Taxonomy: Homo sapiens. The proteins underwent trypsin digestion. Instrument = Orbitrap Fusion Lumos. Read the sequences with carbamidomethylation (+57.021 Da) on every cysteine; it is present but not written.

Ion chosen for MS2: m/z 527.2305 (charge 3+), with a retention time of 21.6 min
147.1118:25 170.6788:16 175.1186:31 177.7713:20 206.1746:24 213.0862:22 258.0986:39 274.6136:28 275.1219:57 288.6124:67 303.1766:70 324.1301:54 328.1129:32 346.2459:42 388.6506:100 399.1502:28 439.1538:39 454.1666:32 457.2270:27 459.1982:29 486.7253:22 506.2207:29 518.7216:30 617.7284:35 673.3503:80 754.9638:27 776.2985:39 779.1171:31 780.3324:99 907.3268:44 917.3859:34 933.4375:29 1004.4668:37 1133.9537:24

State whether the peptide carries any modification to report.
Nope.

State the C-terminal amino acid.
Lysine (K).

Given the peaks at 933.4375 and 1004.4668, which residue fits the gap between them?
The difference is 71.0293, which corresponds to alanine (A), residue mass 71.0371.

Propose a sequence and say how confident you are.
- HDDAHAEMPDDAKK - confident, 99%

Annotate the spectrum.
388.65 b_7 2+, 673.35 y_6, 288.61 b_5 2+, 324.13 b_6 2+, 907.33 b_8, 346.25 y_3, 439.15 b_4, 776.30 b_7, 1004.47 y_9, 617.73 b_11 2+, 328.11 int PDD, 454.17 b_8 2+, 933.44 y_8, 399.15 int PDDA, 147.11 y_1, 213.09 int PD